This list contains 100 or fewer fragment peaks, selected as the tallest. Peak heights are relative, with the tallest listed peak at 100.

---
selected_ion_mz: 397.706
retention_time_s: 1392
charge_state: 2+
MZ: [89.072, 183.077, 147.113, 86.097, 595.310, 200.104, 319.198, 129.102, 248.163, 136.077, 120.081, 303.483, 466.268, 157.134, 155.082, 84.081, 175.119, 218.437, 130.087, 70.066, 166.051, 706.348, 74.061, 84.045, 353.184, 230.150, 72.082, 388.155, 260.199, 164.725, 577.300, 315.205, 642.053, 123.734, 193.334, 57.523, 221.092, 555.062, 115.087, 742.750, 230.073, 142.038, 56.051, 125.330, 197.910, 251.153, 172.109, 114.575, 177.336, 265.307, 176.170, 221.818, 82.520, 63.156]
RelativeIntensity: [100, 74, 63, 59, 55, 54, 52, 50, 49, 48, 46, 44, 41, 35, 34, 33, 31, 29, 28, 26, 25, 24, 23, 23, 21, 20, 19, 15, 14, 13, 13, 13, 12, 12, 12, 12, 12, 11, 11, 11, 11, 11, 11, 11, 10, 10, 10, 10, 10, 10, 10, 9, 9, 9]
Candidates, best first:
* AQEFATK | confident
PTMs: none | Monoisotopic mass: 793.3970 Da | Matched intensity: 48% | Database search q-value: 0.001 | From protein: Trans-1,2-dihydrobenzene-1,2-diol dehydrogenase (Dmel\CG3609, Q9VQB4) | Residues the ladder does not order: A1-Q2
Assignments:
* 183.077 = b2-17
* 147.113 = y1
* 595.310 = y5
* 200.104 = b2
* 319.198 = y3
* 129.102 = y1-18
* 248.163 = y2
* 120.081 = immonium F
* 466.268 = y4
* 84.081 = immonium K-17
* 130.087 = y1-17
* 706.348 = y6-17
* 74.061 = immonium T
* 84.045 = immonium E-18
* 353.184 = y6-18^2
* 230.150 = y2-18
* 577.300 = y5-18
* 172.109 = a2

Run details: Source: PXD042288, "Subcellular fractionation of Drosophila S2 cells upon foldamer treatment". Species: Drosophila melanogaster. Recorded for this sample: material: cultured cells; medium: Schneider's Drosophila medium; time: 48 h. Proteins were cut into peptides with trypsin. Acquisition details: instrument Q Exactive HF, fragmentation HCD.